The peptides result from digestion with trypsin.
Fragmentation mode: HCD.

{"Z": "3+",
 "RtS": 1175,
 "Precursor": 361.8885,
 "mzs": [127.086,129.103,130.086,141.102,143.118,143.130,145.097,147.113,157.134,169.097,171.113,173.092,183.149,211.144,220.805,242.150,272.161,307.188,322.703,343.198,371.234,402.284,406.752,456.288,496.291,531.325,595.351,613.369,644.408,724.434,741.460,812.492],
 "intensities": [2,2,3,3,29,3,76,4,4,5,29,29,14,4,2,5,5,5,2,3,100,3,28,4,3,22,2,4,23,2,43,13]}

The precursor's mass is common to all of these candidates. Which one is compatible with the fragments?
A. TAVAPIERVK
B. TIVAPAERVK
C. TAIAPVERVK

A, which is TAVAPIERVK. b and y ions that find a matching peak: 12 for A, 3 for B and 5 for C.

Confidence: 99%
Assigned peaks: 129.103 (y1-H2O), 130.086 (y1-NH3), 141.102 (internal AP-CO), 143.118 (internal AV-CO), 145.097 (a2), 147.113 (y1), 169.097 (internal AP), 171.113 (internal AV), 173.092 (b2), 183.149 (internal PI-CO), 211.144 (internal PI), 242.150 (internal AVA), 272.161 (b3), 343.198 (b4), 371.234 (y6^2), 402.284 (y3), 406.752 (y7^2), 456.288 (y8^2), 496.291 (internal PIER), 531.325 (y4), 644.408 (y5), 724.434 (y6-NH3), 741.460 (y6), 812.492 (y7)